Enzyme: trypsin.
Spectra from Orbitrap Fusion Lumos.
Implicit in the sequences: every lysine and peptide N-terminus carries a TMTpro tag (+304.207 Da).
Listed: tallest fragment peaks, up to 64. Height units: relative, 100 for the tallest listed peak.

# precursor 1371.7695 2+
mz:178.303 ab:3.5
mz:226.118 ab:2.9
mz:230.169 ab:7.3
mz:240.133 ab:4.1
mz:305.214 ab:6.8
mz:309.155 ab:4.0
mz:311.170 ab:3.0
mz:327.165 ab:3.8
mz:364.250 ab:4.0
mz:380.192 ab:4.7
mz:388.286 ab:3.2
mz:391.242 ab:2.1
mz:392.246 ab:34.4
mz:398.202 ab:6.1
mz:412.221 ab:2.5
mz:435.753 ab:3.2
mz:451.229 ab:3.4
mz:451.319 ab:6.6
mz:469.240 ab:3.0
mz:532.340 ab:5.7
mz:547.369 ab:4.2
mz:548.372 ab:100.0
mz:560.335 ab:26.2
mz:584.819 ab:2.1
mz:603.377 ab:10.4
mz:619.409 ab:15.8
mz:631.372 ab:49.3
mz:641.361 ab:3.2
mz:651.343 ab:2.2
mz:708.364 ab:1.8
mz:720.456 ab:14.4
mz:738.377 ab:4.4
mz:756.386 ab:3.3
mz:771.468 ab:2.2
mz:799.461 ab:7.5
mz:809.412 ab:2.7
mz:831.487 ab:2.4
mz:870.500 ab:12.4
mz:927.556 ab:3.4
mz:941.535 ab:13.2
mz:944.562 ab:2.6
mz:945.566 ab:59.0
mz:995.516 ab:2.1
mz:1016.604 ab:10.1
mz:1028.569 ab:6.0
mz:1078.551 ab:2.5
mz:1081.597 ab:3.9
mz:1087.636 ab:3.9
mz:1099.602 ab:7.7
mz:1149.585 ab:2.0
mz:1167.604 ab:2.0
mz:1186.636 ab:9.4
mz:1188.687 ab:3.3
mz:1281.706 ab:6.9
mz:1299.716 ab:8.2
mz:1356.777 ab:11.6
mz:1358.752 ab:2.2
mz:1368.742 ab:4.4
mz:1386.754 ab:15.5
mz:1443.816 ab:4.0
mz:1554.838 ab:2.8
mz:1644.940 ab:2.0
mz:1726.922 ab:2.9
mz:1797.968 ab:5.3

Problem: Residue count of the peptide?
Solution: 24 residues.

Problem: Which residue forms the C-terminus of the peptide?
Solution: Lysine, written K.

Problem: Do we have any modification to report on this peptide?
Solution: No modifications to list.

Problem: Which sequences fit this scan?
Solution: SPAAPAAASASLSPATAAPQTAPK (near certain, 99%)

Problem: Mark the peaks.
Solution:
  226.118 int. PQ
  240.133 int. PAA
  305.214 intact tag
  309.155 int. PQT-H2O
  311.170 int. AAPA
  327.165 int. PQT
  364.250 a1+
  392.246 b1+
  398.202 int. APQT
  412.221 int. PATAA
  451.319 y1+
  469.240 int. PAAASA
  532.340 a3+
  548.372 y2+
  560.335 b3+
  603.377 a4+
  619.409 y3+
  631.372 b4+
  720.456 y4+
  771.468 a6+
  799.461 b6+
  831.487 y5-NH3+
  870.500 b7+
  927.556 y6-H2O+
  941.535 b8+
  945.566 y6+
  1016.604 y7+
  1028.569 b9+
  1081.597 b10-H2O+
  1087.636 y8+
  1099.602 b10+
  1186.636 b11+
  1188.687 y9+
  1281.706 b12-H2O+
  1299.716 b12+
  1356.777 y11+
  1358.752 a13+
  1368.742 b13-H2O+
  1386.754 b13+
  1443.816 y12+
  1554.838 b15+
  1726.922 b17+
  1797.968 b18+

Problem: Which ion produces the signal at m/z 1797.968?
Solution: The peak at m/z 1797.968 belongs to b18+, i.e. the first 18 residues (SPAAPAAASASLSPATAA), charge 1+.

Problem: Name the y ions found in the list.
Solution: y1, y2, y3, y4, y6, y7, y8, y9, y11 and y12.

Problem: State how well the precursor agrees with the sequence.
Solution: Calc. m/z 1371.7677, error +1.3 ppm.

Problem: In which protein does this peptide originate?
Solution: Nascent polypeptide-associated complex subunit alpha, muscle-specific form (Naca, P70670), residues 1647 to 1670.